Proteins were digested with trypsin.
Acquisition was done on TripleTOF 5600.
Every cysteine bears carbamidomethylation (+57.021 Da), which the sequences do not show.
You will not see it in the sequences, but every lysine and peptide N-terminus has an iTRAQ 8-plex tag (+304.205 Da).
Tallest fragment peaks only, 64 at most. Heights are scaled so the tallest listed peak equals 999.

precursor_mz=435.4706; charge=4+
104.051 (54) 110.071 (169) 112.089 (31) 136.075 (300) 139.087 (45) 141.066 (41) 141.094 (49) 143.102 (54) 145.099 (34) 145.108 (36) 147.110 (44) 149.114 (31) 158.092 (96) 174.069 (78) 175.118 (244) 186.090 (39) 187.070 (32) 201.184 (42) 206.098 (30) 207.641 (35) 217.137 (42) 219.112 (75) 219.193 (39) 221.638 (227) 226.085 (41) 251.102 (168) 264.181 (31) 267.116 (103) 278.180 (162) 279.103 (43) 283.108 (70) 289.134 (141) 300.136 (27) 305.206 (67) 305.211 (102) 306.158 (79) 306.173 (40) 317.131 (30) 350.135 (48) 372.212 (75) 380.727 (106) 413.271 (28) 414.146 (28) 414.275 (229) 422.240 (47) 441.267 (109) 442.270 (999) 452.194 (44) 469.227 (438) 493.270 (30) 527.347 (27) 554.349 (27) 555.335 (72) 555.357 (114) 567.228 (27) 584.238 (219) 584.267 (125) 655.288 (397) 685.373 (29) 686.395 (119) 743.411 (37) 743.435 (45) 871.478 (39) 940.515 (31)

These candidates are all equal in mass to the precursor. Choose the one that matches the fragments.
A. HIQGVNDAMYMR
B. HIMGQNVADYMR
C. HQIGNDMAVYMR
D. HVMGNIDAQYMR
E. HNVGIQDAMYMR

The answer is B, HIMGQNVADYMR.

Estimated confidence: very strong
Fragment matches: b1 (442.270), y3 (469.227), y5 (655.288), imm(Y) (136.075), y1 (175.118), a1 (414.275), b1(2+) (221.638), imm(H) (110.071), b2(2+) (278.180), y2-NH3 (289.134), b3 (686.395), b2 (555.357), whole tag (305.211), y1-NH3 (158.092), y2 (306.158), b4(2+) (372.212), imm(M) (104.051), int(ADY) (350.135), y3-NH3 (452.194), b5 (871.478), b4 (743.411), int(AD) (187.070), b6(2+) (493.270), y4-NH3 (567.228)